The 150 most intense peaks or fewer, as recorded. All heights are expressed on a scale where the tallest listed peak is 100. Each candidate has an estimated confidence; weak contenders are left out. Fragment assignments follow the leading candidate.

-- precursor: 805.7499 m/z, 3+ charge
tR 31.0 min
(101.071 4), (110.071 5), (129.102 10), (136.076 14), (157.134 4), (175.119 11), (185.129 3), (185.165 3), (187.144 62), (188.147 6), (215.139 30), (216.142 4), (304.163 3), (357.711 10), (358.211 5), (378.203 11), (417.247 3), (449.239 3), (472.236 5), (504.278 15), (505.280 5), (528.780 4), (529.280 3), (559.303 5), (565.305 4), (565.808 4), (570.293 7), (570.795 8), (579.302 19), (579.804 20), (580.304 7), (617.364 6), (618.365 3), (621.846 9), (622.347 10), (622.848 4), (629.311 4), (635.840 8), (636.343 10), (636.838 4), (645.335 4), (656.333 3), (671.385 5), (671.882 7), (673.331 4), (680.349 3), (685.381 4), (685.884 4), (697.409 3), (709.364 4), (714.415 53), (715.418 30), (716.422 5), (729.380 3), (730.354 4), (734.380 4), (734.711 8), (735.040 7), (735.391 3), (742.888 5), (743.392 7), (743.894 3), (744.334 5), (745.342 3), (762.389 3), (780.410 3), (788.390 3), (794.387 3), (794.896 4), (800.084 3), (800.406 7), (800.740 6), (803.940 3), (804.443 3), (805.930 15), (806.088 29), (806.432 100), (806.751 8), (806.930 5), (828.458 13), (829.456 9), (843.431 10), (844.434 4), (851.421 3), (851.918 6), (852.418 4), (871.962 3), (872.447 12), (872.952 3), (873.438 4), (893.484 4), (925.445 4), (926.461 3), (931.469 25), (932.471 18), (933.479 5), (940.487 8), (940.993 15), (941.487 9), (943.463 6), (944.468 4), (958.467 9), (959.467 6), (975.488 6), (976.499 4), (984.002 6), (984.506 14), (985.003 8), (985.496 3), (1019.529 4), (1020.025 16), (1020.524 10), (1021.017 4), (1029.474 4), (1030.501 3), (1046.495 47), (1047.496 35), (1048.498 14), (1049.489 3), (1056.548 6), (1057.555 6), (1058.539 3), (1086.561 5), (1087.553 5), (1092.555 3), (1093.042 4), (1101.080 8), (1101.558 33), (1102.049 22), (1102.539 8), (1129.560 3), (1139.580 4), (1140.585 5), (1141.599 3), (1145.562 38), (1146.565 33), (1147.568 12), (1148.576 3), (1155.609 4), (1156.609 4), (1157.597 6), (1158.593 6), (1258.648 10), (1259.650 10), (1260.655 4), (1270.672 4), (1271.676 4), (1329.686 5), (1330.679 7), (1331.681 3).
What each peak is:
| m/z | ion |
|---|---|
| 175.119 | y1 |
| 304.163 | y2 |
| 417.247 | y3 |
| 504.278 | y4 |
| 617.364 | y5 |
| 714.415 | y6 |
| 357.711 | y6^2 |
| 828.458 | y7 |
| 931.469 | y8 |
| 1046.495 | y9 |
| 1145.562 | y10 |
| 1258.648 | y11 |
| 1329.686 | y12 |
| 871.962 | y16^2 |
| 940.487 | y17^2 |
| 984.002 | y18^2 |
| 1019.529 | y19^2 |
| 215.139 | b2 |
| 378.203 | b3 |
| 449.239 | b4 |
| 673.331 | b6 |
| 730.354 | b7 |
| 843.431 | b8 |
| 958.467 | b9 |
| 1086.561 | b10 |
| 1157.597 | b11 |
| 579.302 | b11^2 |
| 1270.672 | b12 |
| 635.840 | b12^2 |
| 685.381 | b13^2 |
| 742.888 | b14^2 |
| 794.387 | b15^2 |
| 851.421 | b16^2 |
| 1056.548 | b20^2 |
| 1029.474 | y9-17 |
| 656.333 | y12-18^2 |
| 975.488 | y18-17^2 |
| 1092.555 | y20-17^2 |
| 1139.580 | b11-18 |
| 570.293 | b11-18^2 |
| 570.795 | b11-17^2 |
| 734.380 | b14-17^2 |
| 187.144 | a2 |
| 645.335 | a6 |
| 800.084 | p-17^3 |
| 157.134 | AI-28 internal |
| 185.129 | AI internal |
| 110.071 | Imm-H |
| 136.076 | Imm-Y |
| 188.147 | a2+i |
| 216.142 | b2+i |
| 358.211 | y6^2+i |
| 505.280 | y4+i |
| 579.804 | b11^2+i |
| 580.304 | b11^2+2i |
| 618.365 | y5+i |
| 636.343 | b12^2+i |
| 685.884 | b13^2+i |
| 715.418 | y6+i |
| 716.422 | y6+2i |
| 743.392 | b14^2+i |
| 743.894 | b14^2+2i |
| 794.896 | b15^2+i |
| 829.456 | y7+i |
| 844.434 | b8+i |
| 932.471 | y8+i |
| 933.479 | y8+2i |
| 940.993 | y17^2+i |
| 941.487 | y17^2+2i |
| 959.467 | b9+i |
| 1047.496 | y9+i |
| 1048.498 | y9+2i |
| 1140.585 | b11-18+i |
| 1146.565 | y10+i |
| 1147.568 | y10+2i |
| 1148.576 | y10+3i |
| 1158.593 | b11+i |
| 1259.650 | y11+i |
| 1260.655 | y11+2i |
| 1271.676 | b12+i |
| 1330.679 | y12+i |
| 1331.681 | y12+2i |
Putative peptide: TLYASHGIDKAIVDCNPISLER
Conf.: high, 99%
Alternatives: none in contention
PTMs: none
Formula: C105H171N29O34S
Theoretical neutral mass: 2414.2264 Da
Precursor error: +0.6 ppm
Bonds covered: 20 of 21
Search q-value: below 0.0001
Protein's organism: Akkermansia muciniphila
Measured neutral mass: 2414.228 Da

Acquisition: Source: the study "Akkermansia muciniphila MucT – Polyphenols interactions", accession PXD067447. Source species: Akkermansia muciniphila ATCC BAA-835. The proteins had been digested by trypsin. Precursors were fragmented using HCD; instrument: Orbitrap Exploris 480.